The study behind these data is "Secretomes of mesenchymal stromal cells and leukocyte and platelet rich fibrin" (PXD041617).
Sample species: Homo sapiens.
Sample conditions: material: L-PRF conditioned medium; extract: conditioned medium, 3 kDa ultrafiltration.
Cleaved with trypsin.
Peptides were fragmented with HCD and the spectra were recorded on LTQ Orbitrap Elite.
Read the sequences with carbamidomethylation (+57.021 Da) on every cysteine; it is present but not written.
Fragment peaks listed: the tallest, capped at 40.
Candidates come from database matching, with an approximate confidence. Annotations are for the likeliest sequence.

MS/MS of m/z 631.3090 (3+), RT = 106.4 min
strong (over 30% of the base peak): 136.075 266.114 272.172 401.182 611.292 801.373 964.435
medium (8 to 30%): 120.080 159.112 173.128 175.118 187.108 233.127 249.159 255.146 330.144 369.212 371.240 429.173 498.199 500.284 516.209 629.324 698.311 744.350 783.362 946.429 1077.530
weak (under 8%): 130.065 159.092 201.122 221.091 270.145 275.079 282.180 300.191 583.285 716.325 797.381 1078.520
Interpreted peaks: 175.118 is y1+, 272.172 is y2+, 371.240 is y3+, 500.284 is y4+, 629.324 is y5+, 744.350 is y6+, 801.373 is y7+, 964.435 is y8+, 1077.530 is y9+, 266.114 is b3+, 429.173 is b4+, 516.209 is b5+, 716.325 is b7+, 255.146 is y2-NH3+, 783.362 is y7-H2O+, 946.429 is y8-H2O+, 498.199 is b5-H2O+, 698.311 is b7-H2O+, 797.381 is b8-H2O+, 401.182 is a4+, 159.112 is int. SV-CO, 173.128 is int. SI-CO, 187.108 is int. SV, 201.122 is int. SI, 221.091 is int. YG, 282.180 is int. ISV-H2O, 300.191 is int. ISV, 136.075 is Y immonium
Interpretation: (-18.01)-EGPYSISVLYGDEEVPR 70%
Measured neutral mass: 1890.905 Da